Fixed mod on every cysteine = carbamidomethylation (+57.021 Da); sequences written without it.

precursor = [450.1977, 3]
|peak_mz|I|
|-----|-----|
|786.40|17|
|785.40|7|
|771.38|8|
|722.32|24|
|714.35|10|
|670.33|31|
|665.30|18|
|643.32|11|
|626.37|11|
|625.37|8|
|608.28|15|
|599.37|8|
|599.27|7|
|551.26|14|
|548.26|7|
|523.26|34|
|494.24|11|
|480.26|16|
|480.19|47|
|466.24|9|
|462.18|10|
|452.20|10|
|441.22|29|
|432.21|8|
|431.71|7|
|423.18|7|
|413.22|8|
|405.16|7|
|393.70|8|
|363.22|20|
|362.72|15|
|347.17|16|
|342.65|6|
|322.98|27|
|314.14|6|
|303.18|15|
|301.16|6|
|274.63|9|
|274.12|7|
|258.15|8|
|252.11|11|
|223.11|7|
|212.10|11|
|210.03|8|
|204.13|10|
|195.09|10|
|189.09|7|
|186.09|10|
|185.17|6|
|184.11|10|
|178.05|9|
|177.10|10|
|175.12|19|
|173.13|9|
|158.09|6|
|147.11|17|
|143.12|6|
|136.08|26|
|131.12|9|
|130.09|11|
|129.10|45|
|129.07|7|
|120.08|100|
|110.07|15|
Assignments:
175.12: y1
347.17: y3
494.24: y4
551.26: y5
608.28: y6
665.30: y7
722.32: y8
195.09: b2
252.11: b3
423.18: b6
480.19: b7
314.14: b8^2
342.65: b9^2
158.09: y1-NH3
405.16: b6-H2O
462.18: b7-H2O
452.20: a7
110.07: immonium H
120.08: immonium F
Rank 1: HGGGGGGFGGGGFGS[+27.9949]R
Confidence: 85%
Runners-up: another sequence or form - 15%
Calculated monoisotopic mass: 1347.5705 Da
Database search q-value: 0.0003
Protein: Keratin, type II cytoskeletal 2 epidermal (KRT2, P35908)
Taxon: Homo sapiens
Measured neutral mass: 1347.571 Da
Residues whose order the peaks leave open: H1-G2, G14-S15

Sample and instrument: The analysed material came from Mus musculus. The sample: material: keratinocytes; genotype: Cre-inducible TurboID-MAP3K1 transgenic. The protease used was trypsin. MS2 spectra: HCD, acquired on Orbitrap Eclipse.